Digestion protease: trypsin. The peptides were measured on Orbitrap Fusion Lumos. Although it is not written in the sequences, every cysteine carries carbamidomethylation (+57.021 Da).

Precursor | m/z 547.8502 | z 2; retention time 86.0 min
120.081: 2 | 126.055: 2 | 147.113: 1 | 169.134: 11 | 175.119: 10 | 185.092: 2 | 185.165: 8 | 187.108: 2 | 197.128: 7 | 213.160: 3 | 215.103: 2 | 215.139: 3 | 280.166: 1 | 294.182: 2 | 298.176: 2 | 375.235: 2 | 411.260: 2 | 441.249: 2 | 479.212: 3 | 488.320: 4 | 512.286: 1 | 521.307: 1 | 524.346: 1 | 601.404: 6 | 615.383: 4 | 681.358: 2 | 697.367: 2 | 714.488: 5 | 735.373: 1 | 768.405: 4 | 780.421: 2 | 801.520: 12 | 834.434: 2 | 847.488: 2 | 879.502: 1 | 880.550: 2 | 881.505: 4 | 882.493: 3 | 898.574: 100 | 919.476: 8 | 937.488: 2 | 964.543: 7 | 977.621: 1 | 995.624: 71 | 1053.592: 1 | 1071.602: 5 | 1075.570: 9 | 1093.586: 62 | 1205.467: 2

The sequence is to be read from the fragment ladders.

The 2+ precursor ion, m/z 547.8502, has neutral mass 1093.686 Da.

The y series goes from the C-terminus, and its starting value is water plus a proton (19.018):
y1 175.119: +156.101 = R
y3 375.235: +200.116 = a gap that could be L/I + S, or T + V
y4 488.320: +113.085 = L/I
y5 601.404: +113.084 = L/I
y6 714.488: +113.084 = L/I
y7 801.520: +87.032 = S
y8 898.574: +97.054 = P
y9 995.624: +97.050 = P
Final y -> MH+: 99.07 = V

Series: b; read from: N-terminus; start: a proton (1.007):
b2 197.128: +196.121 = a gap that could be P + V
b3 294.182: +97.054 = P

So far the sequence reads VPPSLLL<200.116>R, with masses in place of the unread parts. I and L are not distinguished.

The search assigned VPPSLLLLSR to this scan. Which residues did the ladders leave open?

The gap of 200.116 is LS, calculated 200.116.
Total: 1093.686 Da calculated, 1093.686 Da from the precursor.

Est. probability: 0.99
Ions assigned: 175.119 [y1]; 375.235 [y3]; 488.320 [y4]; 601.404 [y5]; 714.488 [y6]; 801.520 [y7]; 898.574 [y8]; 995.624 [y9]; 197.128 [b2]; 294.182 [b3]; 977.621 [y9-H2O]; 169.134 [a2]; 185.092 [internal PS]; 280.166 [internal PSL-H2O]; 298.176 [internal PSL]; 411.260 [internal PSLL]; 524.346 [internal PSLLL]
Likely interfering peptide: LVLANAAFFK/2 at m/z 547.32, with 147.113 [y1]; 213.160 [b2]; 441.249 [y3]; 512.286 [y4]; 697.367 [y6]; 768.405 [y7]